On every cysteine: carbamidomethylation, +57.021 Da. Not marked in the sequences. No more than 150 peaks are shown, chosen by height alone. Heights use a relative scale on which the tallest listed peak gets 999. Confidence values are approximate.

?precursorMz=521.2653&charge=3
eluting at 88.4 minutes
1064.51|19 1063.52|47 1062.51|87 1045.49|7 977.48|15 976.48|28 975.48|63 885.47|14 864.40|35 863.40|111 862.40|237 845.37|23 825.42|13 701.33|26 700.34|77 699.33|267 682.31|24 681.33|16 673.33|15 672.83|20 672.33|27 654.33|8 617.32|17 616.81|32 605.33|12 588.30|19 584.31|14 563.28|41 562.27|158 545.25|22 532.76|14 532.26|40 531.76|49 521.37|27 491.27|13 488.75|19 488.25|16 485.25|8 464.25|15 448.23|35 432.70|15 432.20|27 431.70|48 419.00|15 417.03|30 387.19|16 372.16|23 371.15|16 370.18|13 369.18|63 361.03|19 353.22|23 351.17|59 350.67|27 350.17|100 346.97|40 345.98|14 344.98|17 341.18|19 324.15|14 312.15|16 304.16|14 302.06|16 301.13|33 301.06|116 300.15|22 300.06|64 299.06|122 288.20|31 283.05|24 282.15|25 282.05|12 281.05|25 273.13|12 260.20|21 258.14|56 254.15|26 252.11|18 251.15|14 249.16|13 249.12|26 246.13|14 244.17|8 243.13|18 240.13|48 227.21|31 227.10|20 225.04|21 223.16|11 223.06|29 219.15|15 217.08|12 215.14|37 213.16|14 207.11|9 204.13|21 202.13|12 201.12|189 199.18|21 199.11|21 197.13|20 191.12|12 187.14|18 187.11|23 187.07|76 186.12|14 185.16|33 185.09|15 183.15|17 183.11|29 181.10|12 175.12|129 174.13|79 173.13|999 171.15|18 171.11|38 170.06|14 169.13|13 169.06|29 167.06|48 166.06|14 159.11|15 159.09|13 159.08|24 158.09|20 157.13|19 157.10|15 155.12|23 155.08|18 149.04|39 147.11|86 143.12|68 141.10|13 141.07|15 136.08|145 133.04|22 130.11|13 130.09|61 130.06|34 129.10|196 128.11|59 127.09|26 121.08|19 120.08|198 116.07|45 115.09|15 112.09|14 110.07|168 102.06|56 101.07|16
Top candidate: SLEGLSLYHNCLR
Probability: 0.99
Alternative assignments: n/a
PTMs: only the fixed ones
Monoisotopic mass: 1560.7719 Da
Protein: Leucine-rich repeat and calponin homology domain-containing protein 4 (LRCH4, O75427)
Residues: 92-104
Observed mass: 1560.774 Da
Ions assigned:
| m/z | ion |
|---|---|
| 102.06 | E immonium |
| 110.07 | H immonium |
| 112.09 | R-NH3 immonium |
| 133.04 | C(cam) immonium |
| 136.08 | Y immonium |
| 143.12 | GL-CO internal |
| 158.09 | y1-NH3 |
| 159.08 | EG-CO internal |
| 169.06 | EG-H2O internal |
| 171.11 | GL internal |
| 173.13 | a2 |
| 174.13 | a2 iso1 |
| 175.12 | y1 |
| 183.11 | b2-H2O |
| 187.07 | EG internal |
| 201.12 | b2 |
| 202.13 | b2 iso1 |
| 215.14 | LE-CO internal |
| 240.13 | GLS-H2O internal |
| 243.13 | LE internal |
| 252.11 | HN internal |
| 258.14 | GLS internal |
| 273.13 | YH-CO internal |
| 282.15 | LEG-H2O internal |
| 288.20 | y2 |
| 300.15 | LEG internal |
| 301.13 | YH internal |
| 312.15 | b3-H2O |
| 350.17 | y5(2+) |
| 350.67 | y5(2+) iso1 |
| 369.18 | b4-H2O |
| 370.18 | b4-H2O iso1 |
| 387.19 | b4 |
| 431.70 | y6(2+) |
| 432.20 | y6(2+) iso1 |
| 432.70 | y6(2+) iso2 |
| 448.23 | y3 |
| 488.25 | y7(2+) |
| 488.75 | y7(2+) iso1 |
| 531.76 | y8(2+) |
| 532.26 | y8(2+) iso1 |
| 532.76 | y8(2+) iso2 |
| 545.25 | y4-NH3 |
| 562.27 | y4 |
| 563.28 | y4 iso1 |
| 588.30 | y9(2+) |
| 616.81 | y10(2+) |
| 617.32 | y10(2+) iso1 |
| 672.33 | y11-H2O(2+) |
| 672.83 | y11-H2O(2+) iso1 |
| 681.33 | y11(2+) |
| 682.31 | y5-NH3 |
| 699.33 | y5 |
| 700.34 | y5 iso1 |
| 845.37 | y6-NH3 |
| 862.40 | y6 |
| 863.40 | y6 iso1 |
| 864.40 | y6 iso2 |
| 975.48 | y7 |
| 976.48 | y7 iso1 |
| 977.48 | y7 iso2 |
| 1045.49 | y8-NH3 |
| 1062.51 | y8 |
| 1063.52 | y8 iso1 |
| 1064.51 | y8 iso2 |

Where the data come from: Organism(s): Homo sapiens. Sample details: material: peripheral blood mononuclear cells; treatment: untreated control; extract: nuclear proteins; method: Q Exactive LC-MS/MS. MS/MS fragmentation: HCD.